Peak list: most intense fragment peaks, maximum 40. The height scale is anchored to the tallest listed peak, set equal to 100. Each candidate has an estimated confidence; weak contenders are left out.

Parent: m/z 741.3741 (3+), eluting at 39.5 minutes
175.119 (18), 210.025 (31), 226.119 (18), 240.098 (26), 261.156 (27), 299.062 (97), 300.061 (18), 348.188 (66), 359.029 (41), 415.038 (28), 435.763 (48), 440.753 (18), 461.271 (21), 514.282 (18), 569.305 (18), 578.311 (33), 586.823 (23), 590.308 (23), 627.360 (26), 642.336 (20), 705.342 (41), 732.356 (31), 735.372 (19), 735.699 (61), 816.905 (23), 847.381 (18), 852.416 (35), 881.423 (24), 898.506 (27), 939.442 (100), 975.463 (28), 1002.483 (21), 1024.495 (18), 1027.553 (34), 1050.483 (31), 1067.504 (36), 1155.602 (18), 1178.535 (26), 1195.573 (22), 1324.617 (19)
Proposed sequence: RINKDGTIEQQSFDEISNK
Reliability: very high, 99%
Molecular formula: C93H152N28O35 | Theoretical neutral mass: 2221.0975 Da | Precursor mass error: +1.3 ppm | Intensity explained: 66% | Source protein: Nuclear pore localisation protein NPL4 C-terminal domain-containing protein (Esi_0070_0117, D8LS99) | Protein positions: 97-115 | Protein's organism: Ectocarpus siliculosus | Measured neutral mass: 2221.100 Da
What each peak is: 261.156 y2+ | 348.188 y3+ | 461.271 y4+ | 590.308 y5+ | 705.342 y6+ | 852.416 y7+ | 939.442 y8+ | 1067.504 y9+ | 1195.573 y10+ | 1324.617 y11+ | 627.360 b5+ | 898.506 b8+ | 1027.553 b9+ | 514.282 b9++ | 1155.602 b10+ | 578.311 b10++ | 642.336 b11++ | 816.905 b14++ | 881.423 b15++ | 1050.483 y9-NH3+ | 1178.535 y10-NH3+ | 847.381 y15-NH3++ | 1024.495 y18-H2O++ | 440.753 b8-H2O++ | 569.305 b10-H2O++ | 735.372 p-H2O+++ | 735.699 p-NH3+++

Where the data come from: The sample was sourced from Ectocarpus siliculosus. Proteins were subjected to digestion with trypsin. Acquired on Q Exactive HF-X with HCD.